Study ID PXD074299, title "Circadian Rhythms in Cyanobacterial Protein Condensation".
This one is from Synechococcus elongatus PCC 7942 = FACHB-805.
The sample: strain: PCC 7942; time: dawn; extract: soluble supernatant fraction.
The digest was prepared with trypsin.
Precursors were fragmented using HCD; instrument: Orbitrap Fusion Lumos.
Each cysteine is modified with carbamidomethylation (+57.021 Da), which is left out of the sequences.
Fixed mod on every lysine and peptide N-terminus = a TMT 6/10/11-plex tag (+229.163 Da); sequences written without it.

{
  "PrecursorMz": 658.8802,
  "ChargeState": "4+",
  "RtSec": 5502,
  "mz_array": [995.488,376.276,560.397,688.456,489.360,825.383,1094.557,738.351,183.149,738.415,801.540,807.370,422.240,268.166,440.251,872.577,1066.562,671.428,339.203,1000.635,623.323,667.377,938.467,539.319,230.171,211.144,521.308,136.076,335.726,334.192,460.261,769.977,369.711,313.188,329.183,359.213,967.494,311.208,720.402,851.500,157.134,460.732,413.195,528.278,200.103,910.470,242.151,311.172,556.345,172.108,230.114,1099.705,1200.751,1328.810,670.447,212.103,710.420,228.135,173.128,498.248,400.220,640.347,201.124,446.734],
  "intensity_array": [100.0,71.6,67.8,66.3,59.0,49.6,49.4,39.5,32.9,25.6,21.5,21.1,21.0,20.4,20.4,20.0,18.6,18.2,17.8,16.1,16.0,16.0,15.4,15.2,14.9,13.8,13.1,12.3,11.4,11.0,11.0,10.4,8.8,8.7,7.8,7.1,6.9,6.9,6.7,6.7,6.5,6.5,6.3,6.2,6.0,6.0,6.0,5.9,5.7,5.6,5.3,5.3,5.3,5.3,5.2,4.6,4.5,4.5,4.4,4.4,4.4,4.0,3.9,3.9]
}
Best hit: ETYN[Deamidated]SLGVPIGATVQAIQAIK
Confidence: 99%
Modified residues: deamidation on N4 | Calculated monoisotopic mass: 2631.4889 Da | Precursor error: +1.1 ppm | Intensity explained: 84% | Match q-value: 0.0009 | Organism: Synechococcus sp. | Order not fixed by the main ion series: P9-I10, G11-A12
Assignments: 136.076 [imm Y], 172.108 [internal QA-CO], 173.128 [internal SL-CO], 183.149 [internal PI-CO], 200.103 [internal QA], 201.124 [internal SL], 211.144 [internal PI], 212.103 [internal GAT-H2O], 228.135 [internal VQ], 230.114 [internal GAT], 230.171 [intact tag], 242.151 [internal IQ], 268.166 [internal PIG], 311.172 [internal TVQ-H2O], 313.188 [internal QAI], 329.183 [internal TVQ], 339.203 [internal PIGA], 359.213 [b1], 376.276 [y1], 400.220 [internal ATVQ], 440.251 [internal PIGAT], 460.261 [b2], 489.360 [y2], 539.319 [internal PIGATV], 560.397 [y3], 623.323 [b3], 670.447 [y4-H2O], 671.428 [y4-NH3], 688.456 [y4], 738.351 [b4], 769.977 [y13++], 801.540 [y5], 807.370 [b5-H2O], 825.383 [b5], 872.577 [y6], 910.470 [a6], 938.467 [b6], 967.494 [a7], 995.488 [b7], 1000.635 [y7], 1066.562 [a8], 1094.557 [b8], 1099.705 [y8], 1200.751 [y9], 1328.810 [y11]